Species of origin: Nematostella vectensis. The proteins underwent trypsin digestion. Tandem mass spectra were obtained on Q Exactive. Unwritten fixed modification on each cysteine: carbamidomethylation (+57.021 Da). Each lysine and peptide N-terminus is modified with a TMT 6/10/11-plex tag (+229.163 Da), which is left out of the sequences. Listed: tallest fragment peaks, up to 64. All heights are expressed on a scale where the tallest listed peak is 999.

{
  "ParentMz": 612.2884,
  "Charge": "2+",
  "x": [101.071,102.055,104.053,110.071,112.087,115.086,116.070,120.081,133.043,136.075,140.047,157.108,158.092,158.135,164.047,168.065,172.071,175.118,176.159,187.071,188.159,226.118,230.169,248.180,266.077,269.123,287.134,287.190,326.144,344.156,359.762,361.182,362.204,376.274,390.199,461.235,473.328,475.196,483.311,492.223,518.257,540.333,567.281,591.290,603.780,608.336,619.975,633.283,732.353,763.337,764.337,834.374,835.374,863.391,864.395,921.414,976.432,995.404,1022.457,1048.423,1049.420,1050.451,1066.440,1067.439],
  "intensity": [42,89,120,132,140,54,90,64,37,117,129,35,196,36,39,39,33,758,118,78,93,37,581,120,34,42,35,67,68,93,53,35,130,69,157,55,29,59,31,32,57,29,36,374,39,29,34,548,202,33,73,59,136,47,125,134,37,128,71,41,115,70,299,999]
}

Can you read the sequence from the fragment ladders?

The precursor at m/z 612.2884 with charge 2+ has a neutral mass of 1222.562 Da.

y series, read from the C-terminus, starting from water plus a proton (19.018):
y1 175.118: +156.100 = R
y 361.182: +186.064 = a gap that may be W, or A + D, or E + G (this step gives no order)
y 492.223: +131.041 = M
y 591.290: +99.067 = V
y 763.337: +172.047 = a gap that may be D + G (this step gives no order)
y 834.374: +71.037 = A
Spacing between the final y ion and MH+: 389.20 = C(+57.02) with the terminal +229.16

b-ion ladder, read starting at the N-terminus, from a single proton (1.007):
b1 390.199: +389.192 = C(+57.02) with the terminal +229.16
b2 461.235: +71.036 = A
b3 518.257: +57.022 = G
b4 633.283: +115.026 = D
b5 732.353: +99.070 = V
b6 863.391: +131.038 = M
(MH+ - H2O) less the final b ion: 342.17 = a gap that may be R + W (this step gives no order)

So far the sequence reads CAGDVM[186.064 Da]R, with masses in place of the unread parts.

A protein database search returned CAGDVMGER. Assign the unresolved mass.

186.064 = GE (calculated 186.064)
Peptide mass: 1222.564 Da (calculated).

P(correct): 0.99
Peaks accounted for: immonium E at 102.055; immonium M at 104.053; immonium R-NH3 at 112.087; immonium C(cam) at 133.043; y1-H2O at 157.108; y1-NH3 at 158.092; y1 at 175.118; tag ion at 230.169; y2-NH3 at 287.134; y3-NH3 at 344.156; y3 at 361.182; a1 at 362.204; b1 at 390.199; b2 at 461.235; y4-NH3 at 475.196; y4 at 492.223; b3 at 518.257; y5 at 591.290; b4 at 633.283; b5 at 732.353; y7 at 763.337; y8 at 834.374; b6 at 863.391